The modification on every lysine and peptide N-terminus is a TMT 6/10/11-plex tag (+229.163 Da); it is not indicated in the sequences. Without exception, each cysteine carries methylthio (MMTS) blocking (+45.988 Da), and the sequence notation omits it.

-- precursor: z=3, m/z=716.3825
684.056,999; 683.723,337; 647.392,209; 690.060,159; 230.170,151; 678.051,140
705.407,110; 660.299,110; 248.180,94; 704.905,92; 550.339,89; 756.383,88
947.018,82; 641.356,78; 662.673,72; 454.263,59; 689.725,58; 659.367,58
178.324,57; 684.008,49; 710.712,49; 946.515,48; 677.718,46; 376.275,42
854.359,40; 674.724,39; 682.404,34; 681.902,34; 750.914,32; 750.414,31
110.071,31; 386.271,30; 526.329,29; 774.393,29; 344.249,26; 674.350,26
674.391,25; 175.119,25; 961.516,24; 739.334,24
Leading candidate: RAS[Phospho]DDGKLTDSSK [0.99]
PTMs: phosphorylation on S3 | Formula: C78[13C]12H155N21[15N]3O33P | Intensity explained: 38% | Bond coverage: 5 of 12 | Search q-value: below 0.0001 | Organism: Mus musculus | Observed mass: 2146.126 Da | Order not fixed by the main ion series: A2-D4, G6-D10
Assignments:
376.275  y1
550.339  y3
647.392  y8++
704.905  y9++
386.271  b1
739.334  b4
854.359  b5
526.329  b3-H3PO4
641.356  b4-H3PO4
756.383  b5-H3PO4
750.414  b10-H3PO4++
683.723  prec-H3PO4+++
710.712  prec-NH3+++
230.170  cleaved tag
705.407  y9++ M+1
750.914  b10-H3PO4++ M+1

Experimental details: Organism: Mus musculus. Recorded for this sample: strain: C57BL/6J; material: quadriceps muscle; extract: TiO2 phosphopeptide enrichment (acetyl-lysine flow-through); sex: female; mixed groups: young, aged, aged + Corylin, pooled reference. Proteins were digested with trypsin. Spectra from Orbitrap Fusion Lumos.